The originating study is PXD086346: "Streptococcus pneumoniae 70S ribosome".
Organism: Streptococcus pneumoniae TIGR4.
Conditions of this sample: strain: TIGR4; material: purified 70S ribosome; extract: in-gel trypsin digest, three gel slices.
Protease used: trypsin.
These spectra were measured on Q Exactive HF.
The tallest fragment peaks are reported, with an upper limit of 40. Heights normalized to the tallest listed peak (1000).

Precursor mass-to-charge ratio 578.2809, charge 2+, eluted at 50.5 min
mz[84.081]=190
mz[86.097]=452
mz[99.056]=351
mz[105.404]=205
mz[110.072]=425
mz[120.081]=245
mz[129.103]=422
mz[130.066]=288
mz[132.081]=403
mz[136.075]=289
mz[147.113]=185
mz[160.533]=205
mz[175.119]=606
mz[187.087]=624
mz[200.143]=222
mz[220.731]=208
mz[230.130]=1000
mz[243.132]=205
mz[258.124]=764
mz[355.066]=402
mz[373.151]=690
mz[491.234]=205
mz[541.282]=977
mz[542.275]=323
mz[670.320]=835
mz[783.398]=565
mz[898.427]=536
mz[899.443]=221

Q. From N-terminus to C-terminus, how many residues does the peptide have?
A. Its length is 10 residues.

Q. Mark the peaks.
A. 175.12 is y1, 541.28 is y5, 670.32 is y6, 783.40 is y7, 898.43 is y8, 258.12 is b2, 373.15 is b3, 491.23 is b9^2, 230.13 is a2, 243.13 is internal-LE, 86.10 is immonium L/I, 110.07 is immonium H

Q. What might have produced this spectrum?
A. AWDLEGATHR
Confidence: 0.99
Could also be: -

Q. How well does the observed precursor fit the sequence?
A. m/z (calc) = 578.2807; error = +0.3 ppm.